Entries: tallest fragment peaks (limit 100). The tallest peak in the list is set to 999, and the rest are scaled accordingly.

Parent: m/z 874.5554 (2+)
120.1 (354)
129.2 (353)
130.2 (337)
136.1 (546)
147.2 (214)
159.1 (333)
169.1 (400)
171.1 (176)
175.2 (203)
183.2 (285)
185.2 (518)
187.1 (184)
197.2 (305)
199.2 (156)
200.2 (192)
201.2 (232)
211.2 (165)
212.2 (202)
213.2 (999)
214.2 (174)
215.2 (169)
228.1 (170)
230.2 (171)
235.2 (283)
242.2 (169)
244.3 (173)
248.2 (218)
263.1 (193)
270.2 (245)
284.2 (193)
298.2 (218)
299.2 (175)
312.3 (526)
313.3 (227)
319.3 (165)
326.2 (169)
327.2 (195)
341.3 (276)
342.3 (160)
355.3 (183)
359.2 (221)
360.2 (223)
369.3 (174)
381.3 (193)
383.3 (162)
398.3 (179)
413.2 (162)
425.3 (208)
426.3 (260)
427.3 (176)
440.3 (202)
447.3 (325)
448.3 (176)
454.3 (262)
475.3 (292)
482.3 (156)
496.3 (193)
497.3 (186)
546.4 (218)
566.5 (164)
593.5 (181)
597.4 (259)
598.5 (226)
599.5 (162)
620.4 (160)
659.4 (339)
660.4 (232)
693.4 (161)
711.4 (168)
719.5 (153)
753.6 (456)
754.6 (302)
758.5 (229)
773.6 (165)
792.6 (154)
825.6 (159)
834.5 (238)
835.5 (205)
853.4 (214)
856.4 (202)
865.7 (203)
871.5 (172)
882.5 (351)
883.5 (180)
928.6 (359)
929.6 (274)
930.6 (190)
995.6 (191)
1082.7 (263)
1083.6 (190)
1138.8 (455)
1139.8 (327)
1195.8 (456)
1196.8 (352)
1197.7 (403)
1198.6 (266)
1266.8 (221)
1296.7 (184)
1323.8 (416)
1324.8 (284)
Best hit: VLVLGAGPIGLVNLLTAK
Chance of being right: 0.99
Modifications: none
Elemental formula: C82H146N20O21
Cleavages seen: 12 of 17
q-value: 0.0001
From protein: Sorbitol dehydrogenase (A0A913WXF1)
Organism: Exaiptasia diaphana
Precursor neutral mass: 1747.096 Da
Order not shown by the fragments: V1-L2, P8-I9, N13-L15, T16-A17
Ion assignments:
- 129.2: y(1)-H2O
- 147.2: y(1)
- 185.2: a(2)
- 200.2: y(2)-H2O
- 201.2: y(2)-NH3
- 213.2: b(2)
- 284.2: a(3)
- 312.3: b(3)
- 319.3: y(3)
- 425.3: b(4)
- 454.3: a(5)
- 482.3: b(5)
- 659.4: y(6)
- 758.5: y(7)
- 865.7: p-H2O++
- 871.5: y(8)
- 928.6: y(9)
- 929.6: y(9) iso1
- 1138.8: y(11)
- 1139.8: y(11) iso1
- 1195.8: y(12)
- 1196.8: y(12) iso1
- 1266.8: y(13)
- 1323.8: y(14)
- 1324.8: y(14) iso1

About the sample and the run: Sample: Exaiptasia diaphana. Experimental condition: material: host tissue fraction (symbionts removed). Digested with trypsin. Setup: Orbitrap Fusion Lumos, HCD. The fragment scans are low resolution (about ±0.5 m/z).